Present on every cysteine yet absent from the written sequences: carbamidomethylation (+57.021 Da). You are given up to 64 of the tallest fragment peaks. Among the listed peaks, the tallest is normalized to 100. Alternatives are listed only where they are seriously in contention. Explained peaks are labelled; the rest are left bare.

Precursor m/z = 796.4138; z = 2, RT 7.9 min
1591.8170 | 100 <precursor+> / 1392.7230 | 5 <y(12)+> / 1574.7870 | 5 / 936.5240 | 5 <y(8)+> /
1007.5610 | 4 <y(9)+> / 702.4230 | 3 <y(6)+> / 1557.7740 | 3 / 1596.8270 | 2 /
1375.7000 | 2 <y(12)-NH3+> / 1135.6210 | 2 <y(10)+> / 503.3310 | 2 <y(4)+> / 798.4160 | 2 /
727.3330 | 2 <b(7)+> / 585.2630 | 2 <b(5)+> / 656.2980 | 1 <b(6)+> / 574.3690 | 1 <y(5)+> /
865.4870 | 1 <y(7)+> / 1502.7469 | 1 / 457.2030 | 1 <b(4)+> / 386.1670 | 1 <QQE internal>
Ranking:
  AQQEQAAYQASLRK (prob. 0.99)
Formula: C67H110N22O23
Calculated monoisotopic mass: 1590.8114 Da
Mass error: +1.0 ppm
Share of listed intensity explained: 91%
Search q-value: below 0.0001
From protein: Transforming acidic coiled-coil-containing protein 2 (Tacc2, Q9JJG0)
Protein's organism: Mus musculus

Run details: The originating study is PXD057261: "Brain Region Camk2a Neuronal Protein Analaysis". Source species: Mus musculus. The sample: extract: BONCAT-labelled protein enrichment (DBCO beads). Enzyme used for proteolysis: trypsin. Instrument for these spectra: timsTOF Pro.